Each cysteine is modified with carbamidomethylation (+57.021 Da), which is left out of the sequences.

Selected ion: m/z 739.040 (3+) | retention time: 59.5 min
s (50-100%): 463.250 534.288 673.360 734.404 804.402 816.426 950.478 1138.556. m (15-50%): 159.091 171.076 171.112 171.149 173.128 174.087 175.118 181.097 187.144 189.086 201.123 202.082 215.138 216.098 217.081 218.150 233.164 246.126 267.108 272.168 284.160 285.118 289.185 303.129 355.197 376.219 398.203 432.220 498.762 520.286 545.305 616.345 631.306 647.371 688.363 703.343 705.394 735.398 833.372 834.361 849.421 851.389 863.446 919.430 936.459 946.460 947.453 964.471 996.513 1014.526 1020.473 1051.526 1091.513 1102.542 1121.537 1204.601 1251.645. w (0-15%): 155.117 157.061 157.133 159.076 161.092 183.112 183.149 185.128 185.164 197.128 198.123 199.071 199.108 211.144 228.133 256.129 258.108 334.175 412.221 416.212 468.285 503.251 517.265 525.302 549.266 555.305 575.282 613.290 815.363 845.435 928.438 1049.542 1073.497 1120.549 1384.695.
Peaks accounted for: 218.150 [y2 +AK]; 289.185 [y3 +A]; 376.219 [y4 +S]; 463.250 [y5 +S]; 534.288 [y6 +A]; 647.371 [y7 +I]; 734.404 [y8 +S]; 863.446 [y9 +E]; 950.478 [y10 +S]; 1051.526 [y11 +T]; 1138.556 [y12 +S]; 1251.645 [y13 +L]; 202.082 [b2 +NS]; 303.129 [b3 +T]; 416.212 [b4 +L]; 631.306 [b6 +SQ]; 851.389 [b8 +YG]; 964.471 [b9 +I]; 201.123 [y2-NH3]; 517.265 [y6-NH3]; 845.435 [y9-H2O]; 1120.549 [y12-H2O]; 1121.537 [y12-NH3]; 285.118 [b3-H2O]; 398.203 [b4-H2O]; 613.290 [b6-H2O]; 833.372 [b8-H2O]; 834.361 [b8-NH3]; 946.460 [b9-H2O]; 947.453 [b9-NH3]; 174.087 [a2]; 157.133 [int(IA-CO)]; 159.076 [int(AS)]; 161.092 [int(ST-CO)]; 171.076 [int(ST-H2O)]; 171.112 [int(GI)]; 185.128 [int(IA)]; 187.144 [int(TL-CO)]; 189.086 [int(ST)]; 197.128 [int(TL-H2O)]; 199.071 [int(SE-H2O)]; 215.138 [int(TL)]; 216.098 [int(SQ)]; 217.081 [int(SE)]; 334.175 [int(YGI)]
Peptide: NSTLSQYGILSTSESIASSAAK
Reliability: near certain
Mods: none; Intensity explained: 52%; Protein match: Pyruvate kinase (PK2, Q2TSW9); Protein positions: 385-406; Precursor neutral mass: 2214.098 Da; Order not fixed by the main ion series: N1-S2, S5-Q6, Y7-G8, A21-K22

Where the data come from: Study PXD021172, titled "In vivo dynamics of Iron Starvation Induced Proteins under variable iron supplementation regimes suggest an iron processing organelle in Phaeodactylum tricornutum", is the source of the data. The sample was taken from Phaeodactylum tricornutum. Recorded for this sample: material: cells. The proteins were cleaved with trypsin. What were the spectra measured on? Q Exactive Plus.